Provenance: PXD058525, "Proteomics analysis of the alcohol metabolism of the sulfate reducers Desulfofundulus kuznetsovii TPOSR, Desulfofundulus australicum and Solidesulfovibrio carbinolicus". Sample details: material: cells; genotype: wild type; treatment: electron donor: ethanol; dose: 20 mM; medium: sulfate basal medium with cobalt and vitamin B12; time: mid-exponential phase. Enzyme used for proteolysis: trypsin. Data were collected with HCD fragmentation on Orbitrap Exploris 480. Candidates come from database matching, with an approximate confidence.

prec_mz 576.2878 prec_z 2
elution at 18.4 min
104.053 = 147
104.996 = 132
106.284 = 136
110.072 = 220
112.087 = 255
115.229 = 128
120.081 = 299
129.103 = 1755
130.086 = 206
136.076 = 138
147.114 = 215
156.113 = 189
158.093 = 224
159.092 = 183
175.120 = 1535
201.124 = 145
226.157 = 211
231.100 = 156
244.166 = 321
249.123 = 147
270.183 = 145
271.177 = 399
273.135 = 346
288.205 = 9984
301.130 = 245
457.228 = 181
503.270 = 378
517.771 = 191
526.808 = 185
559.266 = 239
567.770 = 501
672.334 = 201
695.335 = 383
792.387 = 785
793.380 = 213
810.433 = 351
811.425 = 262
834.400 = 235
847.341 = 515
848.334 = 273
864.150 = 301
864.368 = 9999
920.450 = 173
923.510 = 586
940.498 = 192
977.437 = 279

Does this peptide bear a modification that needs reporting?
No.

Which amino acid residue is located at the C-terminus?
Arginine, R.

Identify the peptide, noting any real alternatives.
NWREYDIR
Confidence: 0.90

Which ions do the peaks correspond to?
y1 +R 175.12
y2 +I 288.21
y5 +EYD 695.34
b2 +NW 301.13
b3 +R 457.23
b6 +EYD 864.37
b7 +I 977.44
y1-NH3 158.09
y2-NH3 271.18
y6-NH3 834.40
b6-NH3 847.34
a2 273.14
parent-NH3++ 567.77
immonium R-NH3 112.09
immonium Y 136.08
immonium W 159.09

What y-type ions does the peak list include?
y1, y2 and y5.

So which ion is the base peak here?
At m/z 864.368: b6, corresponding to the first 6 residues (NWREYD), charge 1+.

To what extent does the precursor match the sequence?
+7.9 ppm, based on a calculated m/z of 576.2833.